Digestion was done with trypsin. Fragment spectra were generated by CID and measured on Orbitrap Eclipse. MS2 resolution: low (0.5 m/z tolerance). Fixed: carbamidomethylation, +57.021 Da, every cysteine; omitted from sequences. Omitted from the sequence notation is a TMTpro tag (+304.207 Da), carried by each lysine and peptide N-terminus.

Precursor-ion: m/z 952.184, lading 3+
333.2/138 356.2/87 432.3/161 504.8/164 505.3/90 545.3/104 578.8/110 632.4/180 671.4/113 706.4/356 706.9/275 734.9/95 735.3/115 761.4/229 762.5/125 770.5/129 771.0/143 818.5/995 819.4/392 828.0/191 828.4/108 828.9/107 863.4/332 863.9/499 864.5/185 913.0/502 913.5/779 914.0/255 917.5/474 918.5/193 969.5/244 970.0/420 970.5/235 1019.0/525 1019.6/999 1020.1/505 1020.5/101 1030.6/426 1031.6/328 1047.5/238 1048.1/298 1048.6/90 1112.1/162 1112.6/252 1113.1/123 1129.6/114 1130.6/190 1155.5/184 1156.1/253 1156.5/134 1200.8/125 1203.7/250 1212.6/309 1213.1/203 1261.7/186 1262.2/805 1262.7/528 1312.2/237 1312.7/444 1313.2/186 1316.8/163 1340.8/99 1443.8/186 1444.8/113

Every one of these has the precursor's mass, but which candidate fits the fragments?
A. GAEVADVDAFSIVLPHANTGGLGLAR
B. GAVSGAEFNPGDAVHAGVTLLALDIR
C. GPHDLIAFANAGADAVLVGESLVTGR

Answer: C

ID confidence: firm, 99%
Assignments:
333.2  y3
356.2  b4²⁺
432.3  y4
504.8  b7²⁺
545.3  y5
632.4  y6
706.4  b11²⁺
734.9  b12²⁺
761.4  y7
762.5  y7 isotope
770.5  b13²⁺
818.5  y8
819.4  y8 isotope
828.0  b14²⁺
863.9  b15²⁺
913.0  b16²⁺
917.5  y9
918.5  y9 isotope
970.0  b17²⁺
1019.6  b18²⁺
1030.6  y10
1031.6  y10 isotope
1047.5  b19²⁺
1112.1  b20²⁺
1129.6  y11
1130.6  y23²⁺
1156.1  b21²⁺
1200.8  y12
1212.6  b22²⁺
1262.2  b23²⁺
1312.7  b24²⁺
1340.8  b10 or b25²⁺
1443.8  y15
1444.8  y15 isotope